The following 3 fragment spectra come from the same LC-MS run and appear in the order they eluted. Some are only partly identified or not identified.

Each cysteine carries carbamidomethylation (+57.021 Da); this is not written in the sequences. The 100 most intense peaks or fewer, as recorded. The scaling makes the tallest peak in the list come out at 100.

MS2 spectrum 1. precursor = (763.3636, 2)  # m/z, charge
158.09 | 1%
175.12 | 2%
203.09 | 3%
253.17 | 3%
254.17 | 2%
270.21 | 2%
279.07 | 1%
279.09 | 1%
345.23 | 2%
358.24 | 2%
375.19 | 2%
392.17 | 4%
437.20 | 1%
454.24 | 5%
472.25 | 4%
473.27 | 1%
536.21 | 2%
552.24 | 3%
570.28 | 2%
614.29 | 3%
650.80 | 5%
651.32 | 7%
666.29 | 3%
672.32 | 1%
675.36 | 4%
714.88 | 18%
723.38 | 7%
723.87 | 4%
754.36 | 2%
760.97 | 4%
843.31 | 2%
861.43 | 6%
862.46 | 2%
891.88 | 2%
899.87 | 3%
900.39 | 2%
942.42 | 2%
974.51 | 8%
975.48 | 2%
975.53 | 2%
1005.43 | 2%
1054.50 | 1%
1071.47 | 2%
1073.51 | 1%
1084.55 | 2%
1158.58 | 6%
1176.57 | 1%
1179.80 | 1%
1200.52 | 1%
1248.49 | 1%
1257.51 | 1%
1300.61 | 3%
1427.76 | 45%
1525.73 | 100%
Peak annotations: 175.12 y1; 345.23 y3; 473.27 y4; 675.36 y6; 861.43 y8; 974.51 y9; 437.20 b3; 1158.58 y11-H3PO4; 253.17 b2-NH3; 454.24 b4-H3PO4; 754.36 precursor-H2O^2; 1525.73 precursor
Best match: LRS[Phospho]DLGEAMQGIR [probable]
Calculated monoisotopic mass: 1524.7120 Da | Backbone bonds with an ion: 7 of 12 | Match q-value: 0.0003 | Stretches of unproven order: L1-S3, G6-E7, A8-M9, G11-I12

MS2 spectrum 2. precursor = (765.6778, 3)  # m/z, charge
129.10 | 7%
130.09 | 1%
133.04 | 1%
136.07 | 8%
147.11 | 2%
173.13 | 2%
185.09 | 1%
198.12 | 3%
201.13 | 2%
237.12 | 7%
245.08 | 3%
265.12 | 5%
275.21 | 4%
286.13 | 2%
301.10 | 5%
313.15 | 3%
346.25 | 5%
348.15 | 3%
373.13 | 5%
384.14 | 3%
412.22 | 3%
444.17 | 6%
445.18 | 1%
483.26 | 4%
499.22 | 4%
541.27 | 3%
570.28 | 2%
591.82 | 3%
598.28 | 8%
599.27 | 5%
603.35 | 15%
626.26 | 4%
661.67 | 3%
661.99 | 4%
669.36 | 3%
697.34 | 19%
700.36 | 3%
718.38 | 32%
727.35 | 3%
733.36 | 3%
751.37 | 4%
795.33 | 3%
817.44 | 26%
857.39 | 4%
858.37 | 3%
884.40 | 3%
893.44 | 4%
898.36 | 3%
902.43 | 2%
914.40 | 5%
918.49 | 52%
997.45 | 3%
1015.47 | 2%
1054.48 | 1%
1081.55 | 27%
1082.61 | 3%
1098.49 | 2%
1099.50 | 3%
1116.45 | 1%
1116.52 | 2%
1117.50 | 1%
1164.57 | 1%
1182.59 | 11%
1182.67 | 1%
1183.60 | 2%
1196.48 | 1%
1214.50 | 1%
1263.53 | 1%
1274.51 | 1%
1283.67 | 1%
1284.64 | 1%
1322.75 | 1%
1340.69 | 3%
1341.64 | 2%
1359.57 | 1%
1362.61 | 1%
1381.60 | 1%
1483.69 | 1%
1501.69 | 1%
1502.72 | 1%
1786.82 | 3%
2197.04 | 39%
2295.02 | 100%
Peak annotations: 147.11 y1; 275.21 y2; 346.25 y3; 603.35 y5; 718.38 y6; 817.44 y7; 918.49 y8; 1081.55 y9; 541.27 y9^2; 1182.59 y10; 591.82 y10^2; 1283.67 y11; 1340.69 y12; 893.44 y16^2; 1098.49 y19^2; 795.33 b7; 1214.50 b11; 700.36 y6-H2O; 1164.57 y10-H2O; 1483.69 y13-NH3; 884.40 y16-H2O^2; 412.22 b4-H3PO4; 598.28 b6-H3PO4; 697.34 b7-H3PO4; 857.39 b8-H3PO4; 914.40 b9-H3PO4; 1015.47 b10-H3PO4; 1116.52 b11-H3PO4; 1196.48 b11-H2O; 2295.02 precursor; 245.08 internal DE; 136.07 imm Y; 1183.60 y10 iso1
Best match: VDS[Phospho]KGEVCGTTYTVDEQAKK [secure]
Calculated monoisotopic mass: 2294.0138 Da | Backbone bonds with an ion: 14 of 19 | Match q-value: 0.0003 | Stretches of unproven order: D2-K4, G5-V7, E16-Q17

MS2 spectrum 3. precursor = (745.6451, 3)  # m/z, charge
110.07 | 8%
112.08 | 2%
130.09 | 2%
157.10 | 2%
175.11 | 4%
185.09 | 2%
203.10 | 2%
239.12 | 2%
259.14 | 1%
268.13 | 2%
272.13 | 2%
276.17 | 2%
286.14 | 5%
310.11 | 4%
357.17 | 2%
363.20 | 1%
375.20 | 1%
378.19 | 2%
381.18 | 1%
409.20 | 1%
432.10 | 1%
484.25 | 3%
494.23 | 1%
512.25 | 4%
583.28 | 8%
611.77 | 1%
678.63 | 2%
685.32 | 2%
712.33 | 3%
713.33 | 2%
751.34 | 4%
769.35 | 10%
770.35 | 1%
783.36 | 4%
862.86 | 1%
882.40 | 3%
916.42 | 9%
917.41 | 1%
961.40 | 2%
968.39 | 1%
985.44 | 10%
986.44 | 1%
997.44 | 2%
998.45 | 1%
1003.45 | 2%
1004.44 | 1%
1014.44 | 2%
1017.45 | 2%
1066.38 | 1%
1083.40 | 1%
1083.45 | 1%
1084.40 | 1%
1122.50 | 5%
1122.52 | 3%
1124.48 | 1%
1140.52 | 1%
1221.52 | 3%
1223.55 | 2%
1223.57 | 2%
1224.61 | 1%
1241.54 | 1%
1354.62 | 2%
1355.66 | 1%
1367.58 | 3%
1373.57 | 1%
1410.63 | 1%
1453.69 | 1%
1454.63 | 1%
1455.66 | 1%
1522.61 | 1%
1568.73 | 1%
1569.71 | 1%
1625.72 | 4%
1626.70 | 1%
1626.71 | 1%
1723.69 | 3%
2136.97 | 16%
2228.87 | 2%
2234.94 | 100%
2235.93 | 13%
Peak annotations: 363.20 y3; 583.28 y5; 712.33 y6; 769.35 y7; 916.42 y8; 1083.40 y9; 1723.69 y15; 203.10 b2; 375.20 b4; 512.25 b5; 783.36 b8; 259.14 y2-NH3; 751.34 y7-H2O; 985.44 y9-H3PO4; 1066.38 y9-NH3; 1122.50 y10-H3PO4; 1223.55 y11-H3PO4; 1625.72 y15-H3PO4; 917.41 y17-H3PO4^2; 185.09 b2-H2O; 286.14 b3-H2O; 357.17 b4-H2O; 494.23 b5-H2O; 997.44 b10-H2O; 1221.52 b12-H3PO4; 175.11 a2; 484.25 a5; 310.11 internal HGD; 110.07 imm H; 770.35 y7 iso1; 986.44 y9-H3PO4 iso1; 998.45 b10-H2O iso1; 1084.40 y9 iso1; 1626.71 y15-H3PO4 iso1
Best match: TTTAHGDVMTHS[Phospho]FGEGYSTR [uncertain]; else TTTAHGDVMT[Phospho]HSFGEGYSTR [uncertain]
The site of the modification is ambiguous.

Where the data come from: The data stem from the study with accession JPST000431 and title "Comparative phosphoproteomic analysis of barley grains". The study asks how abscisic acid signalling through protein phosphorylation changes during after-ripening, when barley seed dormancy is lost. Phosphoproteomes of embryos from barley grains were compared. Sample details: organism: Hordeum vulgare; material: seed embryo; extract: phosphopeptide enrichment (HAMMOC). Enzymatic digestion was performed using trypsin. Mass spectrometer: TripleTOF 5600.